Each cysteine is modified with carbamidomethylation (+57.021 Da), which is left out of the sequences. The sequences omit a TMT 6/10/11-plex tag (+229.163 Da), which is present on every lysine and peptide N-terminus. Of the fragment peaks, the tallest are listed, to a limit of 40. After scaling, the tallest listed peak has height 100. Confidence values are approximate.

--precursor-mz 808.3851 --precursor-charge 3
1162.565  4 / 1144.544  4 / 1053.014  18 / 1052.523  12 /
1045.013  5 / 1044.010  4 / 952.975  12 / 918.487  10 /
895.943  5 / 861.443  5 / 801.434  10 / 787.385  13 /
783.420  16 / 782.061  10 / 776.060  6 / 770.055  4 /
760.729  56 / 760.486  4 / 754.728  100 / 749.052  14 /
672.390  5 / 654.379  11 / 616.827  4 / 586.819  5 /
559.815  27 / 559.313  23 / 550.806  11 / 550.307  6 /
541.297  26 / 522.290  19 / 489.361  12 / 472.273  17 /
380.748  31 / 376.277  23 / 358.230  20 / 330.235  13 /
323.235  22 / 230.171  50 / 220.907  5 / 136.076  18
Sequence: QNSLEY(ph)M(ox)DQNDDRLK [75%] or QNS(ph)LEYM(ox)DQNDDRLK [20%]
The site of the modification is ambiguous.
From protein: Hepatic and glial cell adhesion molecule (Hepacam, Q640R3)
Residues: 278-292
Peak identities (first sequence):
y1 +K: 376.277
y2 +L: 489.361
y3^2+ +R: 323.235
y4 +D: 760.486
y4^2+: 380.748
y8^2+: 616.827
b1 +Q: 358.230
b2 +N: 472.273
b4 +SL: 672.390
b5 +E: 801.434
y7-18^2+: 550.307
y7-17^2+: 550.806
b3-18: 541.297
b4-18: 654.379
b5-18: 783.420
a1: 330.235
Imm-Y: 136.076
intact tag: 230.171

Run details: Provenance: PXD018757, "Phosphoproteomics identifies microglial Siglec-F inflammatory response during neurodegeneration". Sampled organism(s): Mus musculus. Experimental condition: method: TMT labelled, phosphopeptide enrichment, LC-MS/MS. The proteins were cleaved with trypsin. Fragmented by HCD.